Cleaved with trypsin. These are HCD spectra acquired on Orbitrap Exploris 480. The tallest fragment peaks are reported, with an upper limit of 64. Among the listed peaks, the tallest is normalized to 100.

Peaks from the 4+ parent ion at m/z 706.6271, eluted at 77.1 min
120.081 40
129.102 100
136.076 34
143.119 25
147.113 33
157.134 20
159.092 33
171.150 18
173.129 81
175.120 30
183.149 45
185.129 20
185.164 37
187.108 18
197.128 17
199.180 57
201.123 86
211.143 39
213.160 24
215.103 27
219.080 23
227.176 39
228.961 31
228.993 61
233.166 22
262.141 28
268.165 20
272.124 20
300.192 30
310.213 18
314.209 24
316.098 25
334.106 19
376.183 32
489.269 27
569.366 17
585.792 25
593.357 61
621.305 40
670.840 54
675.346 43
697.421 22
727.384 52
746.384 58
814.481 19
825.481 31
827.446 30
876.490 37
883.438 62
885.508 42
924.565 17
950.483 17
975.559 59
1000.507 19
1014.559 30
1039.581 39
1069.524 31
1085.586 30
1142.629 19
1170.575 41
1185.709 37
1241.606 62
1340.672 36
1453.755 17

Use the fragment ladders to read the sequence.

The 4+ precursor ion, m/z 706.6271, has neutral mass 2822.479 Da.

y ions read from the C-terminal end; the starting point is water plus a proton (19.018):
y1 147.113: +128.095 = K
y2 262.141: +115.028 = D
y3 376.183: +114.042 = N
y4 489.269: +113.086 = L/I
y5 675.346: +186.077 = W
y6 746.384: +71.038 = A
y7 883.438: +137.054 = H
y8 1069.524: +186.086 = W
y9 1170.575: +101.051 = T
y10 1241.606: +71.031 = A
y11 1340.672: +99.066 = V
y12 1453.755: +113.083 = L/I
What remains between the final y ion and the whole peptide (MH+)? 1369.73 = an unresolved gap

b ladder, read from the N-terminal end, beginning with a proton (1.007):
b? 569.366: +568.359 = an unresolved gap
b? 697.421: +128.055 = Q
b? 825.481: +128.060 = a gap that fits Q, or A + G (order open)
b? 924.565: +99.084 = V
b? 1039.581: +115.016 = D

Across the two ladders, b 1039.581 to the complement of y 1453.755: 331.16 = an unresolved gap

Result: <gap 568.359>Q<gap 128.060>VD<gap 331.16>LVATWHAWLNDK, incomplete where a mass is shown. L is written for L/I.

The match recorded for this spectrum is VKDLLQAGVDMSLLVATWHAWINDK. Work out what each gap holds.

- VKDLL: calculated 568.358, observed 568.359
- AG: calculated 128.059, observed 128.060
- MSL: calculated 331.157, observed 331.16
The peptide's calculated mass is 2822.479 Da.

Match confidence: 0.99
Interpreted peaks: 129.102 = y1-H2O; 147.113 = y1; 159.092 = imm(W); 211.143 = b2-NH3; 262.141 = y2; 272.124 = int GVD; 314.209 = int SLL; 316.098 = int DMS-H2O; 334.106 = int DMS; 376.183 = y3; 489.269 = y4; 569.366 = b5; 585.792 = y9²⁺; 621.305 = y10²⁺; 670.840 = y11²⁺; 675.346 = y5; 697.421 = b6; 727.384 = y12²⁺; 746.384 = y6; 825.481 = b8; 827.446 = y14²⁺; 883.438 = y7; 924.565 = b9; 950.483 = y16²⁺; 1039.581 = b10; 1069.524 = y8; 1170.575 = y9; 1241.606 = y10; 1340.672 = y11; 1453.755 = y12